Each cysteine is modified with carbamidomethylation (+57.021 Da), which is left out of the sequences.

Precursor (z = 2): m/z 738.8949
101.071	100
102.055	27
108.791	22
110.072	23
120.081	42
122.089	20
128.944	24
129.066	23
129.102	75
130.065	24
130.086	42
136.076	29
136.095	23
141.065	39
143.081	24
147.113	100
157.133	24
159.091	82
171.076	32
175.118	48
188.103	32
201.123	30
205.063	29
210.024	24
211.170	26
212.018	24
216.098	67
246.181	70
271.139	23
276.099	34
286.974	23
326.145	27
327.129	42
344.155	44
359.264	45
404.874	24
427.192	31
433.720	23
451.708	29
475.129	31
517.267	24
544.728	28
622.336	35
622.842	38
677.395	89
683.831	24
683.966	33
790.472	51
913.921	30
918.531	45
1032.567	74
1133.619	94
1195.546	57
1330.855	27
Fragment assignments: 147.113 = y1+ +K, 246.181 = y2+ +V, 359.264 = y3+ +I, 677.395 = y6+ +NGF, 790.472 = y7+ +I, 918.531 = y8+ +Q, 1032.567 = y9+ +N, 1133.619 = y10+ +T, 216.098 = b2+ +NT, 344.155 = b3+ +Q, 129.102 = y1-H2O+, 130.086 = y1-NH3+, 622.336 = y11-H2O++, 622.842 = y11-NH3++, 326.145 = b3-H2O+, 327.129 = b3-NH3+, 427.192 = b4-H2O+, 188.103 = a2+, 101.071 = Q immonium, 120.081 = F immonium
Shortlist:
#1 NTQTNQINGFIVK (secure)
Molecular formula: C64H105N19O21
Calculated monoisotopic mass: 1475.7732 Da
Error: +1.4 ppm
Matched intensity: 53%
Bond coverage: 9 of 12
Protein: Uncharacterized protein (AXG93_4421s1270, A0A176WGF8)
Organism: Marchantia polymorpha
Observed mass: 1475.775 Da
Residues the ladder does not order: N1-T2, N8-F10

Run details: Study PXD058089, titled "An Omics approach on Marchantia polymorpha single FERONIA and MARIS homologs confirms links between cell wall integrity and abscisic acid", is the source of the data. The sample derives from Marchantia polymorpha. Sample details: run type: fraction series; material: thallus with rhizoids; pooled conditions: Tak-1, Tak-2, Mpfer-1, Mpmri-1; extract: strong cation exchange fractionation; fraction: SCX fraction 6. The protein sample was treated with trypsin for digestion. The peptide ions were fragmented by HCD; the mass spectrometer was Q Exactive Plus.